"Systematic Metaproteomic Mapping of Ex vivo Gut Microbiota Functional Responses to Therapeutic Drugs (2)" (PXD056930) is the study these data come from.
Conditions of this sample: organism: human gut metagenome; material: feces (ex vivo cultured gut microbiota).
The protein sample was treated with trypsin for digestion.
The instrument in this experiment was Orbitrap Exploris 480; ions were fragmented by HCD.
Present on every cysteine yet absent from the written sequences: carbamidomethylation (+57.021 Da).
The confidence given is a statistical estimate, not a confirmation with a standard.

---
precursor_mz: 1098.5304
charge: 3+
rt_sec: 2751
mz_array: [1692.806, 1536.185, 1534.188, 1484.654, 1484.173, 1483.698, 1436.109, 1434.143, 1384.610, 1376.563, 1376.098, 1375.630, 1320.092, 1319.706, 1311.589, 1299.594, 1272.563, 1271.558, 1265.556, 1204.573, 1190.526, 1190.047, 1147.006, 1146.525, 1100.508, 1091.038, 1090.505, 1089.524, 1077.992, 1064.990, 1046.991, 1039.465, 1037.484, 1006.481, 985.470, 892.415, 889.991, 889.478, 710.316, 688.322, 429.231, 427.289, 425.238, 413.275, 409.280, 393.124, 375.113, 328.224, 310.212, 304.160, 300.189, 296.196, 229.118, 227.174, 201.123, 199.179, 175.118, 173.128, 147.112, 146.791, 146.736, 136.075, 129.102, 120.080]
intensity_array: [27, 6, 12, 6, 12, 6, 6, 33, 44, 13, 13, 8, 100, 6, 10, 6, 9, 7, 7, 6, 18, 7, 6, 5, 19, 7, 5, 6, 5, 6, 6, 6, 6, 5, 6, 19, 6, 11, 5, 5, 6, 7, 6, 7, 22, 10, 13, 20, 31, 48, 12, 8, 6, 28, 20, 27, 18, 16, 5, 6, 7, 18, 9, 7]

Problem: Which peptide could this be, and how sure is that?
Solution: LITVVEPYSYTNLSEYRPESIEQYDER (99%)

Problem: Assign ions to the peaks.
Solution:
175.118	y1
304.160	y2
710.316	y5
1039.465	y8
1265.556	y10
1064.990	y17^2
1146.525	y18^2
1190.047	y19^2
1271.558	y20^2
1320.092	y21^2
1384.610	y22^2
1434.143	y23^2
1483.698	y24^2
1534.188	y25^2
227.174	b2
328.224	b3
427.289	b4
1311.589	y21-NH3^2
1376.098	y22-NH3^2
310.212	b3-H2O
409.280	b4-H2O
1692.806	b15-NH3
199.179	a2
173.128	internal TV-CO
201.123	internal TV
229.118	internal VE
300.189	internal TVV
413.275	internal ITVV
425.238	internal VVEP
429.231	internal TVVE
136.075	imm Y

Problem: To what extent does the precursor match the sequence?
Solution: The error is -2.5 ppm, given a calculated m/z of 1098.5331.

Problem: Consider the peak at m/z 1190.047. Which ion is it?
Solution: What appears at m/z 1190.047 is y19^2, namely the last 19 residues (SYTNLSEYRPESIEQYDER), charge 2+.

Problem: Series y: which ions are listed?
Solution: y1, y2, y5, y8, y10, y17, y18, y19, y20, y21, y22, y23, y24 and y25.